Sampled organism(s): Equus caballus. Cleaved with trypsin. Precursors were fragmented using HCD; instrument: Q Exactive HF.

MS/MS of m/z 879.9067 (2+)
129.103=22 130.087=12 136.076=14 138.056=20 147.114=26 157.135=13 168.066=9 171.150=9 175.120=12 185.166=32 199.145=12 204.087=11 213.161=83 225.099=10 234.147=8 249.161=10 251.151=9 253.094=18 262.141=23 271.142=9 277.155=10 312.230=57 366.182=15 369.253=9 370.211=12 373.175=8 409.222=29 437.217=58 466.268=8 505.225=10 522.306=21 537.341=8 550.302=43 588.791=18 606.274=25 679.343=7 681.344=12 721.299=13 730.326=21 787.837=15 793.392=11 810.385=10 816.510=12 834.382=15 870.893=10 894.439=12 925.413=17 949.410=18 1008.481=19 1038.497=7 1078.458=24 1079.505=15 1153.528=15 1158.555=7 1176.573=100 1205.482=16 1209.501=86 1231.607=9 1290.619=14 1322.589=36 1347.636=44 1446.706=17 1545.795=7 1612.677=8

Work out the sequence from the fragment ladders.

A precursor at m/z 879.9067 with charge 2+ means a neutral mass of 1757.799 Da.

Starting from water plus a proton (19.018), the y series reads from the C-terminus:
y1 147.114: +128.096 = K
y2 262.141: +115.027 = D
y4 505.225: +243.084 = possibly D + Q, or E + N, or G + W (order not shown)
y5 606.274: +101.049 = T
y6 721.299: +115.025 = D
y7 834.382: +113.083 = L/I
y8 949.410: +115.028 = D
y9 1078.458: +129.048 = E
y10 1209.501: +131.043 = M
y11 1322.589: +113.088 = L/I
Gap from the last y ion to MH+: 436.22 = an unresolved gap

b series, read from the N-terminus, beginning at a proton (1.007):
b(n) 437.217: +436.210 = an unresolved gap
b(n) 550.302: +113.085 = L/I
b(n) 681.344: +131.042 = M
b(n) 810.385: +129.041 = E
b(n) 925.413: +115.028 = D
b(n) 1038.497: +113.084 = L/I
b(n) 1153.528: +115.031 = D
b(n) 1612.677: +459.149 = an unresolved gap
Last b ion to MH+ minus water: 128.12 = K

Partial sequence: (436.210 Da)LMEDLDT(243.084 Da)DK. Leu and Ile weigh the same, so both are written L.

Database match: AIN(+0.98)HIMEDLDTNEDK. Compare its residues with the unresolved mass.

AIN(+0.98)H accounts for the 436.210 gap (calc. 436.207).
NE accounts for the 243.084 gap (calc. 243.086).
The peptide's calculated mass is 1757.778 Da.

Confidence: very strong
Assignments:
y1 +K	147.114
y2 +D	262.141
y4 +NE	505.225
y5 +T	606.274
y6 +D	721.299
y7 +L	834.382
y8 +D	949.410
y9 +E	1078.458
y10 +M	1209.501
y11 +I	1322.589
y12++ +H	730.326
y13++ +N(+0.98)	787.837
b4	437.217
b5 +I	550.302
b6 +M	681.344
b7 +E	810.385
b8 +D	925.413
b9 +L	1038.497
b10 +D	1153.528
b14	1612.677
y1-H2O	129.103
y1-NH3	130.087
y3-H2O	373.175
a2	157.135
a4	409.222
a5	522.306
precursor-H2O++	870.893
int. N(+0.98)H-CO	225.099
int. HI	251.151
int. N(+0.98)H	253.094
int. IN(+0.98)H	366.182